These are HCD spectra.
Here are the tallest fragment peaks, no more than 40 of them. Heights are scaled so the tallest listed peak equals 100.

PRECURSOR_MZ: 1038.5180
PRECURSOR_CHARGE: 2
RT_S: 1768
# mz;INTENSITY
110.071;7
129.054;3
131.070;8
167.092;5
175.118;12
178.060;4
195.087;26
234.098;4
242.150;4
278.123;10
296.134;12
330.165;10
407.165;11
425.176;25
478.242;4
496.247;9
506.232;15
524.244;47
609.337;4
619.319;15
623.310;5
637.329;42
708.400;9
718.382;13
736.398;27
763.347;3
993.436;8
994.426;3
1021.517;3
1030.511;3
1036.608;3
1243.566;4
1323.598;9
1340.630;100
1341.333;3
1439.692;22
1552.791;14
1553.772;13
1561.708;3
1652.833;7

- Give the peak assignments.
  175.118	y_1 +R
763.347	y_6
993.436	y_8 +TE
1243.566	y_10 +HL
1340.630	y_11 +P
1439.692	y_12 +V
1552.791	y_13 +I
195.087	b_2 +GH
296.134	b_3 +T
425.176	b_4 +E
524.244	b_5 +V
637.329	b_6 +I
736.398	b_7 +V
1323.598	y_11-17
278.123	b_3-18
407.165	b_4-18
506.232	b_5-18
619.319	b_6-18
718.382	b_7-18
167.092	a_2
496.247	a_5
609.337	a_6
708.400	a_7
330.165	int. TEV
110.071	immonium H

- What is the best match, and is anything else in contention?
  GHTEVIVPHLTESYNSHR
Conf.: firm
Other contenders: none

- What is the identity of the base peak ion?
  It is y_11 at m/z 1340.630: the last 11 residues (PHLTESYNSHR), charge 1+.

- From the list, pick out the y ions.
  y1, y6, y8, y10, y11, y12 and y13.

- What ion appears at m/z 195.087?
  It is b_2 at m/z 195.087: the first 2 residues (GH), charge 1+.